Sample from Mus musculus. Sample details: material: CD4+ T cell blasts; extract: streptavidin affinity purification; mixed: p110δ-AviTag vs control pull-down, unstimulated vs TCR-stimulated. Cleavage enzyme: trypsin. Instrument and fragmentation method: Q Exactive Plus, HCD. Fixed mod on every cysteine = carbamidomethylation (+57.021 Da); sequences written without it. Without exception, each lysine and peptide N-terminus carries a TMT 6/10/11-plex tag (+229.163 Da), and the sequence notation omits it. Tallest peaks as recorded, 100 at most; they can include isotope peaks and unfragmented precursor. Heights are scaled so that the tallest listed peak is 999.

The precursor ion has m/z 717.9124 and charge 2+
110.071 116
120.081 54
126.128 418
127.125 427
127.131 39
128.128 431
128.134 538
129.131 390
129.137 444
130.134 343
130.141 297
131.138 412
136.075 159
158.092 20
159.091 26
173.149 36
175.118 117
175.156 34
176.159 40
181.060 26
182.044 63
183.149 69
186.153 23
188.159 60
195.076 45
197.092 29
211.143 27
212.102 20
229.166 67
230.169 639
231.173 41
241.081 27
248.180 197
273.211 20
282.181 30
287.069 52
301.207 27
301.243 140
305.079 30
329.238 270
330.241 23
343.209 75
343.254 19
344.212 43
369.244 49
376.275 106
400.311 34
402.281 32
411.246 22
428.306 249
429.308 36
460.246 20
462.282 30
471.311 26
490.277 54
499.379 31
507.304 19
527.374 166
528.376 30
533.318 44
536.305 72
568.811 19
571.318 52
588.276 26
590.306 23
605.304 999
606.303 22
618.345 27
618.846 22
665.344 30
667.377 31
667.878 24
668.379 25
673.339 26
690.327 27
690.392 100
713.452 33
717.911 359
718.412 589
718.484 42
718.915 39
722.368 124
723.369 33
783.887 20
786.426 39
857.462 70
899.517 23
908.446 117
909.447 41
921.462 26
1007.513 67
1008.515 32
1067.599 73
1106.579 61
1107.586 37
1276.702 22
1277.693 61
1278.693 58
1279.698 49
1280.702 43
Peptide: VVVWGECK (0.99)
Modifications: only the fixed ones; Elemental formula: C60[13C]8H109N13[15N]2O16S; Precursor mass error: -0.3 ppm; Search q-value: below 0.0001; Protein: Elongator complex protein 2 (Elp2, Q91WG4); Taxon: Mus musculus; Precursor neutral mass: 1433.810 Da; Residues the ladder does not order: none
Fragment assignments: tag reporter at 126.128, tag reporter at 127.125, tag reporter at 127.131, tag reporter at 128.128, tag reporter at 128.134, tag reporter at 129.131, tag reporter at 129.137, tag reporter at 130.134, tag reporter at 130.141, tag reporter at 131.138, Imm-W at 159.091, tag ion at 230.169, tag ion iso1 at 231.173, a1 at 301.243, b1 at 329.238, b1 iso1 at 330.241, y1 at 376.275, a2 at 400.311, b2 at 428.306, b2 iso1 at 429.308, a3 at 499.379, b3 at 527.374, b3 iso1 at 528.376, y2 at 536.305, y3 at 665.344, b4 at 713.452, prec(2+) at 717.911, prec(2+) iso1 at 718.412, prec(2+) iso2 at 718.915, y4 at 722.368, y4 iso1 at 723.369, b6 at 899.517, y5 at 908.446, y5 iso1 at 909.447, y6 at 1007.513, y6 iso1 at 1008.515, y7 at 1106.579, y7 iso1 at 1107.586